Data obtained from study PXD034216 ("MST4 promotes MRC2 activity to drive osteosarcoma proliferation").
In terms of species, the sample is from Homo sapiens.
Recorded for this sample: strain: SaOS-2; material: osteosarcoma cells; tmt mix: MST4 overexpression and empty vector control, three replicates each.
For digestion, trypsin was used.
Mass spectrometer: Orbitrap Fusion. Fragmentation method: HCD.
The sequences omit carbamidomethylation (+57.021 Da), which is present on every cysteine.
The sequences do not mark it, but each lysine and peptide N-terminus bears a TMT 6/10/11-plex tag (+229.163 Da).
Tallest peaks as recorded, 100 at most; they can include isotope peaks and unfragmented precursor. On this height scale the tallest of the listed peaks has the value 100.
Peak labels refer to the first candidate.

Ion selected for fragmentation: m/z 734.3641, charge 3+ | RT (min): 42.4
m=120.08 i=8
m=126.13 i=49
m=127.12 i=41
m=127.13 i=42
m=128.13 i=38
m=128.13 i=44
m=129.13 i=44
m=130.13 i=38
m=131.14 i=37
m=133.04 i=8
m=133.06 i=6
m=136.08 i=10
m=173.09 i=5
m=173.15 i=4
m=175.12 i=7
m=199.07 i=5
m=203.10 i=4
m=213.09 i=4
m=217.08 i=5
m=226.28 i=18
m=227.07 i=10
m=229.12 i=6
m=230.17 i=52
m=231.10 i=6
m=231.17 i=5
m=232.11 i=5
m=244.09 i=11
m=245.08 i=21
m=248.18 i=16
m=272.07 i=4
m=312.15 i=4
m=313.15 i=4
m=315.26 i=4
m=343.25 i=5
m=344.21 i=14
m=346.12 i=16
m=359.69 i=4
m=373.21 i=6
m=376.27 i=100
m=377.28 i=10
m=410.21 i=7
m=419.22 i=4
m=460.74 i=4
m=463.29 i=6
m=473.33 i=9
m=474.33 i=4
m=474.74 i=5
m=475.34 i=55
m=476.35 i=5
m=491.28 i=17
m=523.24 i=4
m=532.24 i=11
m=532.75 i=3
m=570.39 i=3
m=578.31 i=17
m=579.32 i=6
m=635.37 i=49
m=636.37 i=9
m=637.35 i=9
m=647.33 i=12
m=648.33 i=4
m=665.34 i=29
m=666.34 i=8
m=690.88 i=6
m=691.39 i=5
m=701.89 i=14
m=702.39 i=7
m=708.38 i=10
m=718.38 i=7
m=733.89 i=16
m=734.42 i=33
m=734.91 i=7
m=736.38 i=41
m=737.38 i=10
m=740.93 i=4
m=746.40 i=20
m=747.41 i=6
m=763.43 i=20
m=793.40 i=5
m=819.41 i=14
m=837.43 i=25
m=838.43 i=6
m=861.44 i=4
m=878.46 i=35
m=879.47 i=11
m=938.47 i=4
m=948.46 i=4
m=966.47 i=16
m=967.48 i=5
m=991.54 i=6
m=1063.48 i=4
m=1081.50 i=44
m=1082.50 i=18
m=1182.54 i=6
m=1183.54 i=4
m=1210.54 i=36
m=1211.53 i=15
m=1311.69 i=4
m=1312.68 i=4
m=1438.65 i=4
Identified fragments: y1 at 376.27 | y2 at 475.34 | y3 at 635.37 | y4 at 763.43 | y5 at 878.46 | y6 at 991.54 | b1 at 344.21 | b2 at 491.28 | b3 at 578.31 | b4 at 665.34 | b5 at 736.38 | b6 at 837.43 | b7 at 966.47 | b8 at 1081.50 | b9 at 1210.54 | b11 at 1438.65 | y4-NH3 at 746.40 | y5-NH3 at 861.44 | b4-H2O at 647.33 | b5-H2O at 718.38 | b6-H2O at 819.41 | b7-H2O at 948.46 | b8-H2O at 1063.48 | a2 at 463.29 | a4 at 637.35 | a5 at 708.38 | a7 at 938.47 | a9 at 1182.54 | internal-AT at 173.09 | internal-TE-CO at 203.10 | internal-TE-H2O at 213.09 | internal-ED-CO at 217.08 | internal-ED-H2O at 227.07 | internal-ID at 229.12 | internal-TE at 231.10 | internal-DQ at 244.09 | internal-ED at 245.08 | internal-TED at 346.12 | immonium F at 120.08 | immonium C(cam) at 133.04 | cleaved tag at 230.17 | reporter at 126.13 | reporter at 127.12 | reporter at 127.13 | reporter at 128.13 | reporter at 128.13 | reporter at 129.13 | reporter at 130.13 | reporter at 131.14 | cleaved tag M+1 at 231.17 | y1 M+1 at 377.28 | y2 M+1 at 476.35 | b3 M+1 at 579.32 | y3 M+1 at 636.37 | b4-H2O M+1 at 648.33 | b4 M+1 at 666.34 | y4-NH3 M+1 at 747.41 | b6 M+1 at 838.43 | y5 M+1 at 879.47 | b7 M+1 at 967.48 | b8 M+1 at 1082.50 | a9 M+1 at 1183.54 | b9 M+1 at 1211.53
Leading candidate: NFSSATEDEIDQCVK - high, 99%
Theoretical neutral mass: 2200.0724 Da | Precursor error: -0.9 ppm | Matched intensity: 82% | Cleavages seen: 14 of 14 | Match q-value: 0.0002 | Protein match: AT-rich interactive domain-containing protein 4A (ARID4A, P29374) | Species: Homo sapiens | Observed mass: 2200.070 Da | Residues the ladder does not order: none